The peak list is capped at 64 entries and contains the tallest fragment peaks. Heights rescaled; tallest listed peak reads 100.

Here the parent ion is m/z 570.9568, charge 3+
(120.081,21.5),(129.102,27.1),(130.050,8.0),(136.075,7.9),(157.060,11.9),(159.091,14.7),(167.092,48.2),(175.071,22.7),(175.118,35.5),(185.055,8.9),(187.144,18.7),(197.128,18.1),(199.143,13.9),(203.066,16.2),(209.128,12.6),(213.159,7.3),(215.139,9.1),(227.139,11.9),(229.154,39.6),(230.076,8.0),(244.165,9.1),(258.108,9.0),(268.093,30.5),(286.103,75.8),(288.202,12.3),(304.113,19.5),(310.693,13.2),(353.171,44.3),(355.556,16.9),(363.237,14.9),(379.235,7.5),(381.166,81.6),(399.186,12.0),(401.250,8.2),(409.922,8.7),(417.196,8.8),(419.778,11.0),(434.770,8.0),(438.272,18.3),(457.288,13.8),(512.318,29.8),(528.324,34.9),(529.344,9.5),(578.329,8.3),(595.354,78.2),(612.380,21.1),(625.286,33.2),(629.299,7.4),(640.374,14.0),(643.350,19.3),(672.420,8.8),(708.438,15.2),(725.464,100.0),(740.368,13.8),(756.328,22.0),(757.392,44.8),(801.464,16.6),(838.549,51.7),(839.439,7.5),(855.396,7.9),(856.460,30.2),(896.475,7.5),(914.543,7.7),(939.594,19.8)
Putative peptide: H[+57.0215]WPFMVVNDAGRPK
Probability correct: 60%
Not ruled out: [+57.0215]-HWPFMVVNDAGRPK (confidence 10%); something unlisted (confidence 30%)
Same sequence; the site is what is uncertain.
Observed mass: 1709.849 Da
Fragment assignments (first sequence): 244.165 y2, 457.288 y4, 528.324 y5, 643.350 y6, 757.392 y7, 856.460 y8, 381.166 b2, 625.286 b4, 756.328 b5, 855.396 b6, 129.102 y1-H2O, 227.139 y2-NH3, 740.368 y7-NH3, 839.439 y8-NH3, 167.092 a1, 353.171 a2, 120.081 imm. F, 159.091 imm. W

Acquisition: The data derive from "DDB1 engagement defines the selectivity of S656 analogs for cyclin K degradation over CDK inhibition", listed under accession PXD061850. The sample is from Homo sapiens. Sample conditions: strain: OCI-AML5; material: cells. Proteins were proteolysed with trypsin. Tandem mass spectra were obtained on Q Exactive HF by means of HCD fragmentation.